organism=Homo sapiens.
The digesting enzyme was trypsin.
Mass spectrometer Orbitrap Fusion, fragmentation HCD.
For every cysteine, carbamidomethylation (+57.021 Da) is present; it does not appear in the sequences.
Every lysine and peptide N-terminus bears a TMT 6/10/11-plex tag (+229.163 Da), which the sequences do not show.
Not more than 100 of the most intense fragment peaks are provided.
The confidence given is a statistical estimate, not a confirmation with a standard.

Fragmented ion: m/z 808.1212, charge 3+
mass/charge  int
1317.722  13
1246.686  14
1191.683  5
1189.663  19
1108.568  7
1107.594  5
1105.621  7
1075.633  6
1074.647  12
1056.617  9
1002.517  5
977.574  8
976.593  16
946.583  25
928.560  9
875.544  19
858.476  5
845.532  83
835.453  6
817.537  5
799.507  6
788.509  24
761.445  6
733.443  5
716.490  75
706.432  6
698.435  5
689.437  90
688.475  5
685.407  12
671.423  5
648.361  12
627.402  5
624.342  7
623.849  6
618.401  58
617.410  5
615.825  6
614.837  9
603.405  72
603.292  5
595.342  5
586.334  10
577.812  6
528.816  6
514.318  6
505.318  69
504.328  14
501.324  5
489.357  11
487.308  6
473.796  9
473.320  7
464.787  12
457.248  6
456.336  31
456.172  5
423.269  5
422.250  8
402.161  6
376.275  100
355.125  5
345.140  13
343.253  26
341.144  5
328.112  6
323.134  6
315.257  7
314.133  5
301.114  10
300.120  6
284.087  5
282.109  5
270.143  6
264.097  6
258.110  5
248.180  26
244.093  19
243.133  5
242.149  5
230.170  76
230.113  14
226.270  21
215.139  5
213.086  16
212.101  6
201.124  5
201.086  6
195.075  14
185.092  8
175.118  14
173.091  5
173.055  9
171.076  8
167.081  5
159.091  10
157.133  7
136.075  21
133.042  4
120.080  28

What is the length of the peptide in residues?
Its length is 18 residues.

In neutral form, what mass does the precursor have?
2421.342 Da, found by subtracting 1.00728 from the m/z and multiplying the difference by 3.

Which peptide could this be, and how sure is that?
LLFIETQDGAETSVALEK - high

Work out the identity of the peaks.
376.28 is y1; 689.44 is y4; 845.53 is b5; 230.17 is cleaved tag; 716.49 is b4; 603.41 is b3; 505.32 is y2; 618.40 is y3; 456.34 is b2; 120.08 is immonium F; 343.25 is b1; 946.58 is b6; 788.51 is y5; 244.09 is internal QD; 875.54 is y6; 1189.66 is b8; 976.59 is y7; 230.11 is internal TQ; 1246.69 is b9; 345.14 is internal TQD; 1317.72 is b10; 1074.65 is b7; 301.11 is internal QDG; 928.56 is b6-18; 1056.62 is b7-18; 173.06 is internal DG; 315.26 is a1; 1105.62 is y8; 201.09 is internal AE; 487.31 is y2-18; 402.16 is internal TQDG; 212.10 is internal TQ-18; 258.11 is internal GAE; 215.14 is internal IE-28; 817.54 is a5; 243.13 is internal IE; 671.42 is y4-18; 173.09 is internal AE-28

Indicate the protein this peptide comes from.
General transcription and DNA repair factor IIH helicase subunit XPD (ERCC2, P18074), residues 566 to 583.

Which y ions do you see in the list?
y1, y2, y3, y4, y5, y6, y7 and y8.

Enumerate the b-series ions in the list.
b1, b2, b3, b4, b5, b6, b7, b8, b9 and b10.